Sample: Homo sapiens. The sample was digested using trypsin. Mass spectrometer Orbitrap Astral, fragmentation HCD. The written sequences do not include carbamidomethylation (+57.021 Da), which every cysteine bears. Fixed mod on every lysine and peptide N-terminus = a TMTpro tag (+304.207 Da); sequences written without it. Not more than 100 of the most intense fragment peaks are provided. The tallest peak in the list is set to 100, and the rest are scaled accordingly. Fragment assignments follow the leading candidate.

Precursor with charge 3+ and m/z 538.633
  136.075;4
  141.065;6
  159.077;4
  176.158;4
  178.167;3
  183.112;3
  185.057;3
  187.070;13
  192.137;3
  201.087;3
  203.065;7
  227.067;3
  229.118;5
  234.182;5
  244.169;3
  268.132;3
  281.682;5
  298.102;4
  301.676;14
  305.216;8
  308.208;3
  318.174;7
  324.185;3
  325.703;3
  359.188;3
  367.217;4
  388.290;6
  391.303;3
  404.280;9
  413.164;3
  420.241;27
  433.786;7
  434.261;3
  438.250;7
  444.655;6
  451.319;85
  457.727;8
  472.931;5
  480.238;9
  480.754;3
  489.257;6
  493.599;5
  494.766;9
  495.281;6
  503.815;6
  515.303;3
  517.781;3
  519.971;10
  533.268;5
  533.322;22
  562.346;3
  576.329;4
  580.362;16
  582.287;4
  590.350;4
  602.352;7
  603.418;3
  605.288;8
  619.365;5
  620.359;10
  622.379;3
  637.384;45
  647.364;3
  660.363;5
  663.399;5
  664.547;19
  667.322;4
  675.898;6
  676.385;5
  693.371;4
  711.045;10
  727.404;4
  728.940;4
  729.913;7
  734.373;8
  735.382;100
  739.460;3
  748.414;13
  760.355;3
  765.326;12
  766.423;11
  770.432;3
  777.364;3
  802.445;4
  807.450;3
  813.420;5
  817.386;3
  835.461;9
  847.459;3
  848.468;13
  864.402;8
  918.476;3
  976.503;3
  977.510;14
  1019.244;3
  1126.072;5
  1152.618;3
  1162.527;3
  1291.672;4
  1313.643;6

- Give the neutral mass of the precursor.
  Multiplying (m/z − 1.00728) by 3 gives a neutral mass of 1612.877 Da.

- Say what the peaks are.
  451.319,y(1)
580.362,y(2)
637.384,y(3)
766.423,y(4)
420.241,b(1)
533.322,b(2)
620.359,b(3)
735.382,b(4)
848.468,b(5)
977.510,b(6)
562.346,y(2)-H2O
281.682,y(2)-H2O++
748.414,y(4)-H2O
489.257,y(6)-NH3++
602.352,b(3)-H2O
807.450,p++
159.077,EG-CO internal
185.057,SD-H2O internal
187.070,EG internal
203.065,SD internal
229.118,DI internal
305.216,whole tag

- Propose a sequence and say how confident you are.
  DISDIEGEK
Assignment confidence: 99%

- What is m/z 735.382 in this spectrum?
  It is b(4) at m/z 735.382: the first 4 residues (DISD), charge 1+.

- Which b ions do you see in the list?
  b1, b2, b3, b4, b5 and b6.